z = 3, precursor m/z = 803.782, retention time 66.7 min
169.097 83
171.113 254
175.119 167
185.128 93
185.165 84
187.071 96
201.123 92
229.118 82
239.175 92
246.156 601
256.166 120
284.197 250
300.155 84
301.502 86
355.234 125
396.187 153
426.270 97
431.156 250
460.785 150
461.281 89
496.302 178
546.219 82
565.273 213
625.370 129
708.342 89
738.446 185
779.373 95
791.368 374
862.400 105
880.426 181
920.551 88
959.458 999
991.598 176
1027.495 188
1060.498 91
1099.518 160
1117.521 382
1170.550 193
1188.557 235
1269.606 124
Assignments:
y1 +R: 175.119
y2 +A: 246.156
y5 +GFD: 565.273
y7 +PE: 791.368
y7^2: 396.187
y8 +A: 862.400
y9 +P: 959.458
y10 +T: 1060.498
y11 +G: 1117.521
y12 +A: 1188.557
b2 +VA: 171.113
b3 +L: 284.197
b4 +A: 355.234
b7 +QAA: 625.370
b8 +L: 738.446
y11-H2O: 1099.518
y12-H2O: 1170.550
b10-H2O: 920.551
b11-H2O: 991.598
int. PA: 169.097
int. AL: 185.128
int. EG: 187.071
int. LS: 201.123
int. ALA: 256.166
int. PEGFD: 546.219
Candidate peptides:
1) VALAQAALLSALVAGTPAPEGFDAR 90%
Modifications: none
Share of listed intensity explained: 74%
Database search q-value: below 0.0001
Residues whose order the peaks leave open: V1-A2, Q5-A7, L9-V13, P19-E20, G21-D23

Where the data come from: Species of origin: Streptomyces peucetius subsp. caesius. Protease for the digest: trypsin. MS/MS on Q Exactive HF, fragmentation by HCD.